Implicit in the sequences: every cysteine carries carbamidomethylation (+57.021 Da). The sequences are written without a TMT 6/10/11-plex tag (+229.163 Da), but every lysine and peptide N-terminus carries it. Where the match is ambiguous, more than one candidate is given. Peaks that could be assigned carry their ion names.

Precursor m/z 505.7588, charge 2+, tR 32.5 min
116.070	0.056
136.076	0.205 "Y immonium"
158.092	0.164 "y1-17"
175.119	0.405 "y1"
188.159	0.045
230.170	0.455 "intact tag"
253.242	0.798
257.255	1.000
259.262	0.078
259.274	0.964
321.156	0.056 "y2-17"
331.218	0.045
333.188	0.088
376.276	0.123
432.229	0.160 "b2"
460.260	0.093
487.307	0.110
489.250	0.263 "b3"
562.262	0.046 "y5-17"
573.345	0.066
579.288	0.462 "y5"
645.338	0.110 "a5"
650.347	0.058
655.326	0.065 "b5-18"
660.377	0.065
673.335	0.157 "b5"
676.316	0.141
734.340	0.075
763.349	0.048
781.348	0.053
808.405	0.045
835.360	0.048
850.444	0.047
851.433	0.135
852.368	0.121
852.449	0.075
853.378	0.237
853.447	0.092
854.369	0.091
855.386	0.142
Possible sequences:
* SDGPSYR (prob. 0.95)
Modified residues: only the fixed ones
Chemical formula: C40[13C]4H68N11[15N]O15
Theoretical neutral mass: 1009.5032 Da
Backbone bonds with an ion: 4 of 6
Precursor neutral mass: 1009.503 Da
Order not shown by the fragments: S1-D2, P4-S5

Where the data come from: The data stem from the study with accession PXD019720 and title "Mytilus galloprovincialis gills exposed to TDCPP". Taxonomy: Mytilus galloprovincialis. The sample: run type: fraction series; material: gills; mixed conditions: control, solvent control (acetone) and TDCPP 10 µg/L at 7 and 28 days; extract: high pH reversed-phase peptide fraction; fraction: fraction 1. Protein digestion was performed with trypsin. Spectra from LTQ Orbitrap Elite.